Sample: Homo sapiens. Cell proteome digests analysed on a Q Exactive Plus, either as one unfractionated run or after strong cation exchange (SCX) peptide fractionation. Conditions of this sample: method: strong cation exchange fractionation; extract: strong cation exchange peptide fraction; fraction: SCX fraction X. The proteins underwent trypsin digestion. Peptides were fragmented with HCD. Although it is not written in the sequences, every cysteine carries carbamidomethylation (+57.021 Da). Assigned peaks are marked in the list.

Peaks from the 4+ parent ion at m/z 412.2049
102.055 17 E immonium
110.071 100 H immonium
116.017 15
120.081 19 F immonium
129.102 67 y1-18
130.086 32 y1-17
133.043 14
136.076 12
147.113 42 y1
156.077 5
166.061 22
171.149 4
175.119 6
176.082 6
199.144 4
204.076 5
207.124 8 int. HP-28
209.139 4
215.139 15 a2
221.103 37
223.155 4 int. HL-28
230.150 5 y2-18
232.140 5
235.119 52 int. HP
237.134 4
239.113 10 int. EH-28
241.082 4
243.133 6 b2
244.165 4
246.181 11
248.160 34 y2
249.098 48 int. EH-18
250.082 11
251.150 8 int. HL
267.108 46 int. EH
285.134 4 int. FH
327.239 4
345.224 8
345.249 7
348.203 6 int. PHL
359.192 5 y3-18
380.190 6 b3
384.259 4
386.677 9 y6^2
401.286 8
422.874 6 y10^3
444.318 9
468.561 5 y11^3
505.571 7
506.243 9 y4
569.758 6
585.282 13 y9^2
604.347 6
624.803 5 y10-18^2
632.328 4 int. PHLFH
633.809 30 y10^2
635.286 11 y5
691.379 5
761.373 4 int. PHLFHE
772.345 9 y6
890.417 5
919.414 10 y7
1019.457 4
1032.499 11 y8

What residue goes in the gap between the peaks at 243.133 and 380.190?
The residue mass of histidine (H) is 137.059, which matches the gap of 137.057.

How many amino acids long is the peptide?
13 residues in total.

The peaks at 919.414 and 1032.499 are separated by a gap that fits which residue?
Observed difference: 113.085. Matching residue: leucine or isoleucine (L/I). Residue mass: 113.084.

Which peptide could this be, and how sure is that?
IEHPHLFHEEETK
Probability correct: 99%
Close rivals: none

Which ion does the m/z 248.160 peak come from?
The peak at m/z 248.160 is y2: the last 2 residues (TK), charge 1+.

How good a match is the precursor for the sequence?
The error is +0.5 ppm, given a calculated m/z of 412.2047.

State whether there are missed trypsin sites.
Missed sites: 0.